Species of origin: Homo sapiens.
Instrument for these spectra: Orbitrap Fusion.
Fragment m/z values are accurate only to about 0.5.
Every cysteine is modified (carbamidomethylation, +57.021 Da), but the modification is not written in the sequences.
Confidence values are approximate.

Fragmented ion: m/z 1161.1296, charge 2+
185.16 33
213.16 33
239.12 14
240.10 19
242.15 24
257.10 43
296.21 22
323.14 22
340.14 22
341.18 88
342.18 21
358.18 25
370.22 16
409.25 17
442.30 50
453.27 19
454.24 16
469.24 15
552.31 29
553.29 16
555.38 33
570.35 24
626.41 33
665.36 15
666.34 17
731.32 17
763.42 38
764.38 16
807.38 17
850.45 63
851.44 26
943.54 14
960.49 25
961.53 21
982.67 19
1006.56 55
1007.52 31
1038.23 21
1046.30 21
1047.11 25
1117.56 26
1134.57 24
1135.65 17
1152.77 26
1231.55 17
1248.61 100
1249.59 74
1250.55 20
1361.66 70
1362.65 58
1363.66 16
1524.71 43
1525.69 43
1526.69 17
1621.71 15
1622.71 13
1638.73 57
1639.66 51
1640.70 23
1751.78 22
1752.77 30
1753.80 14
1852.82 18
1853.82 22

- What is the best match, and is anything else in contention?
  VLQQTLNYINQGVSHALTWK[Label:13C(6)15N(2)], probability 0.99

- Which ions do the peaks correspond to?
  185.16 is a2; 213.16 is b2; 323.14 is y2-H2O or b3-H2O; 341.18 is y2 or b3; 442.30 is y3; 469.24 is b4; 552.31 is b5-H2O; 555.38 is y4; 570.35 is b5; 626.41 is y5; 665.36 is b6-H2O; 666.34 is b6-NH3; 763.42 is y6; 764.38 is y6 iso1; 850.45 is y7; 851.44 is y7 iso1; 943.54 is b8-NH3; 960.49 is b8; 1006.56 is y9; 1007.52 is y9 iso1; 1117.56 is y10-NH3; 1134.57 is y10; 1135.65 is y10 iso1; 1231.55 is y11-NH3; 1248.61 is y11; 1249.59 is y11 iso1; 1361.66 is y12; 1362.65 is y12 iso1; 1524.71 is y13; 1525.69 is y13 iso1; 1621.71 is y14-NH3; 1622.71 is y14-NH3 iso1; 1638.73 is y14; 1639.66 is y14 iso1; 1751.78 is y15; 1852.82 is y16; 1853.82 is y16 iso1

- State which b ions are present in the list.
  b2, b4, b5 and b8.

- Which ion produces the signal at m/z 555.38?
  m/z 555.38 is identified as y4, representing the last 4 residues (LTWK), charge 1+.

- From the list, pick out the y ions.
  y3, y4, y5, y6, y7, y9, y10, y11, y12, y13, y14, y15 and y16.

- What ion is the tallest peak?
  The peak at m/z 1248.61 comes from y11, that is, the last 11 residues (NQGVSHALTWK), charge 1+.